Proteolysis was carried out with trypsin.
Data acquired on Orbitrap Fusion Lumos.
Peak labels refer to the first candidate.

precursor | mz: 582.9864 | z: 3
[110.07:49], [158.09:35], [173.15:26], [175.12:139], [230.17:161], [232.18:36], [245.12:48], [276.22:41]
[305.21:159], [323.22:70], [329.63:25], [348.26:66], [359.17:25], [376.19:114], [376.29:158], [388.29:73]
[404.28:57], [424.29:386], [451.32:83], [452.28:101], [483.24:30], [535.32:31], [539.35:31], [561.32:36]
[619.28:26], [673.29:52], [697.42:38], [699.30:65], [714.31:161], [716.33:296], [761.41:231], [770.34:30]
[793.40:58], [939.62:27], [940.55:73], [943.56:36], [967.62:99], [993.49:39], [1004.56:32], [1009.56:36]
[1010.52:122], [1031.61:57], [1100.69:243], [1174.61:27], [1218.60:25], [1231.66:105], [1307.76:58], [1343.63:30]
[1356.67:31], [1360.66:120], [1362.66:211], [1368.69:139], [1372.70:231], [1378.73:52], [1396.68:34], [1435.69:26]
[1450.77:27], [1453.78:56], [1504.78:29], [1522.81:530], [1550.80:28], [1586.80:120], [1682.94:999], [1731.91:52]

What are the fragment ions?
* 158.09 = y1-NH3
* 175.12 = y1
* 245.12 = y2-NH3
* 305.21 = cleaved tag
* 359.17 = y3-NH3
* 376.19 = y3
* 424.29 = a1
* 452.28 = b1
* 535.32 = b2-CH4SO
* 619.28 = y6
* 699.30 = y7-NH3
* 716.33 = y7
* 967.62 = b3-CH4SO
* 1031.61 = b3
* 1231.66 = y9-CH4SO
* 1307.76 = b7-CH4SO

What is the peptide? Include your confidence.
[TMTpro]-FM[Oxidation]K[TMTpro]PGGENSR
Match probability: 0.99
Alternatives: none

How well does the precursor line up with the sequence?
Theory gives m/z 582.9866; the error is then -0.4 ppm.